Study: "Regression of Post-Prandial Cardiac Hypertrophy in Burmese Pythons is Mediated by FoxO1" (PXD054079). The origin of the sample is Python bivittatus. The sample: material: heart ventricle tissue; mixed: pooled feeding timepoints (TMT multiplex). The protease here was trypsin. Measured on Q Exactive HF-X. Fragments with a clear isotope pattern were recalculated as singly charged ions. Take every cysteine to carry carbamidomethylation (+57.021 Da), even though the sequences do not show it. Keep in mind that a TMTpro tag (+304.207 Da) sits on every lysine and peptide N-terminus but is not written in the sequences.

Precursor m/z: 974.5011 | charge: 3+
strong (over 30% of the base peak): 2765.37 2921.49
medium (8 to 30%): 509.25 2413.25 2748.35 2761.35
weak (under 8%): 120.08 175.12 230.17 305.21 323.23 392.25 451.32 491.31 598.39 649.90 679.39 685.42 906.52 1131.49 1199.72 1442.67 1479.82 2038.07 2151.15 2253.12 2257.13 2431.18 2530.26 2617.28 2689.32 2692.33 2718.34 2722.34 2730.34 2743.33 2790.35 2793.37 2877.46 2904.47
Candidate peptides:
1. SVSTLNFGVNRPTISCIFDYGNR (90%)
Elemental formula: C122[13C]7H202N34[15N]2O39S; Bonds covered: 10 of 22; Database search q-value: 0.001; Protein: Dysferlin (DYSF, A0A9F2N8G5); Species: Python bivittatus; Observed mass: 2920.481 Da
Fragment matches: immonium F (120.08) | y1 (175.12) | intact tag (305.21) | b1 (392.25) | b2 (491.31) | y4 (509.25) | b4 (679.39) | b6 (906.52) | y9 (1131.49) | y12 (1442.67) | b11 (1479.82) | b16 (2038.07) | b17 (2151.15) | b19 (2413.25) | y21 (2431.18) | y22 (2530.26) | b22-17 (2730.34) | prec (2921.49)